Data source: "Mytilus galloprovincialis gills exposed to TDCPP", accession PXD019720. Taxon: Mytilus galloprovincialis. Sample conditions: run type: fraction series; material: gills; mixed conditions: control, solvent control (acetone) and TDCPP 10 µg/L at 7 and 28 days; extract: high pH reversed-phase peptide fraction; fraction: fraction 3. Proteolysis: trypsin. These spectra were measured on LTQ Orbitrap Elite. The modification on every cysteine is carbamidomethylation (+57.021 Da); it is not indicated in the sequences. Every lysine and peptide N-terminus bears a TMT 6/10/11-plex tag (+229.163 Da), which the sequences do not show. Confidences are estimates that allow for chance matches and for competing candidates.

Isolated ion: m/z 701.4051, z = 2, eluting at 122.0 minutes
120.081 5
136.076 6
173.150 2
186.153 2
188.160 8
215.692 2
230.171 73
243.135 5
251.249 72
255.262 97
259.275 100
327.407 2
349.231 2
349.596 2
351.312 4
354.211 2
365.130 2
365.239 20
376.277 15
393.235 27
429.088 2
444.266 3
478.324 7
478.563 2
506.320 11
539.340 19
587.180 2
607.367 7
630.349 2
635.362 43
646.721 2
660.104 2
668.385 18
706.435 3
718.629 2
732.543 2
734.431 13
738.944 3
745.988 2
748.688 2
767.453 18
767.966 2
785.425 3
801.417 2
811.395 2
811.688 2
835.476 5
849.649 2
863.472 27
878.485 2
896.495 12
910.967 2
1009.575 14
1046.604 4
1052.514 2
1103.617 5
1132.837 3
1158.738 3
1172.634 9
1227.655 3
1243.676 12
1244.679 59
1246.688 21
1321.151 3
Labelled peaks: 376.28 [y1 +K] | 539.34 [y2 +Y] | 668.39 [y3 +E] | 767.45 [y4 +V] | 896.50 [y5 +E] | 1009.58 [y6 +L] | 393.24 [b1 +Y] | 506.32 [b2 +L] | 635.36 [b3 +E] | 734.43 [b4 +V] | 863.47 [b5 +E] | 878.49 [y5-H2O] | 365.24 [a1] | 478.32 [a2] | 607.37 [a3] | 706.44 [a4] | 835.48 [a5] | 136.08 [imm(Y)] | 230.17 [whole tag]
Interpretation: YLEVEYK, 99%
Modifications: only the fixed ones
Calculated mass: 1400.7957 Da
Backbone bonds with an ion: 6 of 6
Protein match: SUEL-type lectin domain-containing protein (MGAL_10B065918, A0A8B6CG91)
Measured neutral mass: 1400.796 Da